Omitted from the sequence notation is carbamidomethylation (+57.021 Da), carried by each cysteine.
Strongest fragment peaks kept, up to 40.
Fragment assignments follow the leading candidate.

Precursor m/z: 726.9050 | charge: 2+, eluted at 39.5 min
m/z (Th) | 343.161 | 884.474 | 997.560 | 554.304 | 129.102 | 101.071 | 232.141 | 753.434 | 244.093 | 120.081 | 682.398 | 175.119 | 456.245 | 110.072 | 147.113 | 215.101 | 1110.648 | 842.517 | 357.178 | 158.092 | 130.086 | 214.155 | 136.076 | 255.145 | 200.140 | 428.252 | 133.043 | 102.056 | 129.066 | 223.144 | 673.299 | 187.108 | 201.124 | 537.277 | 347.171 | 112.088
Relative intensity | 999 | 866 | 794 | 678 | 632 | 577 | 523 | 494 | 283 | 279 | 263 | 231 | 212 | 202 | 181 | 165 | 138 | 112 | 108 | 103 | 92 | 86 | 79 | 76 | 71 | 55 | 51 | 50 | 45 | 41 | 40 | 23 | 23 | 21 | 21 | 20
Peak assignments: y1 +R 175.119; y6 554.304; y7 +K 682.398; y8 +A 753.434; y9 +M 884.474; y10 +I 997.560; y11 +I 1110.648; b2 +VD 215.101; b3 +Q 343.161; b4 +I 456.245; y1-NH3 158.092; y2-NH3 255.145; y6-NH3 537.277; a2 187.108; a4 428.252; internal-AG 129.066; internal-AK 200.140; internal-DQ 244.093; internal-DQI 357.178; immonium Q 101.071; immonium R-NH3 112.088
Best match: VDQIIMAKPAGGPR
Est. probability: 99%
Mods: none
Precursor error: +2.5 ppm
Intensity explained: 72%
Bonds covered: 8 of 13
Source protein: T-complex protein 1 subunit theta (CCT8, Q94K05)
Species: Arabidopsis thaliana
Neutral mass: 1451.795 Da
Residues the ladder does not order: V1-D2, P9-P13

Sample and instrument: Sample from Arabidopsis thaliana. Protein digestion was performed with trypsin. Mass spectrometer used: Q Exactive.